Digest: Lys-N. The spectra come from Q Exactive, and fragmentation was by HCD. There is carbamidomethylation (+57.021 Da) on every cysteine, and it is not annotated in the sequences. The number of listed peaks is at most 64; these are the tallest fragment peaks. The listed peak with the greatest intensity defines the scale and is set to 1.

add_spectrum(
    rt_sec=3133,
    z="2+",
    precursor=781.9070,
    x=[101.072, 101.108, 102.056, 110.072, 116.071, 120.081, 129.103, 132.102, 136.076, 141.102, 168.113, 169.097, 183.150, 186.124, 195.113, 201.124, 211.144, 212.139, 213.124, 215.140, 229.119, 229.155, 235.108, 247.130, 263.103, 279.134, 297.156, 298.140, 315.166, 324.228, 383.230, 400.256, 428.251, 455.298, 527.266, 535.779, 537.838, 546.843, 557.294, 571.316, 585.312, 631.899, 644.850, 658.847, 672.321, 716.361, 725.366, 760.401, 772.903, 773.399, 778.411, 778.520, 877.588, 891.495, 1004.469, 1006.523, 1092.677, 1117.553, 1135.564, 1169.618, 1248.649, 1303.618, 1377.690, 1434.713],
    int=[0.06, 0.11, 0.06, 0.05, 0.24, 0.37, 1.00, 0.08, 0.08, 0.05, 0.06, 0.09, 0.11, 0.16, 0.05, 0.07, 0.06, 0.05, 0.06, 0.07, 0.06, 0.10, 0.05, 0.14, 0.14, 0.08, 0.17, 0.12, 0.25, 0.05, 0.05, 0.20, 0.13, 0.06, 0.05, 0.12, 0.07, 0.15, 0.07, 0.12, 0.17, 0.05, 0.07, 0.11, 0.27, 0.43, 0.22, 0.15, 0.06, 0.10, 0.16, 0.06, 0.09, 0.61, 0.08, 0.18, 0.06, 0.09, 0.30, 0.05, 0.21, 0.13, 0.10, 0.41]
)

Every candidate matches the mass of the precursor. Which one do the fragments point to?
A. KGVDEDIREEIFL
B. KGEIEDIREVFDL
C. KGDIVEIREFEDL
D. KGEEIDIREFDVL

B, KGEIEDIREVFDL.

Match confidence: very strong, 99%
Fragment matches: 891.50 = y7, 716.36 = b12++, 1434.71 = y12, 120.08 = imm(F), 1135.56 = y9, 672.32 = b6, 315.17 = b3, 1248.65 = y10, 400.26 = a4, 1006.52 = y8, 297.16 = b3-H2O, 585.31 = b10++, 186.12 = b2, 778.41 = y6, 760.40 = y6-H2O, 263.10 = int(FD), 247.13 = y2, 428.25 = b4, 535.78 = b9++, 298.14 = b3-NH3, 101.11 = a1, 658.85 = b11++, 773.40 = precursor-NH3++, 1377.69 = y11, 169.10 = b2-NH3, 1117.55 = y9-H2O, 132.10 = y1, 557.29 = b5, 772.90 = precursor-H2O++, 102.06 = imm(E), 168.11 = b2-H2O, 229.12 = y2-H2O, 1169.62 = b10, 235.11 = int(FD-CO), 527.27 = b9-NH3++